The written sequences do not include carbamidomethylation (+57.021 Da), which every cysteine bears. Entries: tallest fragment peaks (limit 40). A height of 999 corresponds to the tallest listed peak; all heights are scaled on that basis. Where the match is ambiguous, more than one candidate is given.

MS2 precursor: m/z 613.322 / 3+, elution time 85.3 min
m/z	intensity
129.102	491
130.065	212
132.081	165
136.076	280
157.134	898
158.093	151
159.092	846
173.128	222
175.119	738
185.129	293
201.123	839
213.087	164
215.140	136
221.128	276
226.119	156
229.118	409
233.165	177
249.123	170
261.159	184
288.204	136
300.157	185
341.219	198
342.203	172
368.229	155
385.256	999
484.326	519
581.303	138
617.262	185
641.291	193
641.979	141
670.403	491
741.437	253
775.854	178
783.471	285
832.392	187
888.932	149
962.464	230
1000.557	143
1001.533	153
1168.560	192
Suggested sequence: LSQWHWSTAAWVPLR (confidence 0.99)
Modified residues: none
Molecular formula: C88H124N24O20
Calculated mass: 1836.9424 Da
Bonds covered: 8 of 14
Protein: JmjC domain protein (MXAN_4409, Q1D443)
Protein positions: 258-272
Neutral mass: 1836.944 Da
Fragment assignments:
158.093,y1-NH3
159.092,imm. W
173.128,a2
175.119,y1
201.123,b2
288.204,y2
368.229,y3-NH3
385.256,y3
484.326,y4
670.403,y5
741.437,y6
1000.557,y9
1168.560,b10

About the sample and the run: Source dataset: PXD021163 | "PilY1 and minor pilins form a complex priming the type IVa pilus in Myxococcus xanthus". The sample is from Myxococcus xanthus DK 1622. Sample conditions: strain: DK1622 derivative. The sample was digested using trypsin. Measured on Q Exactive.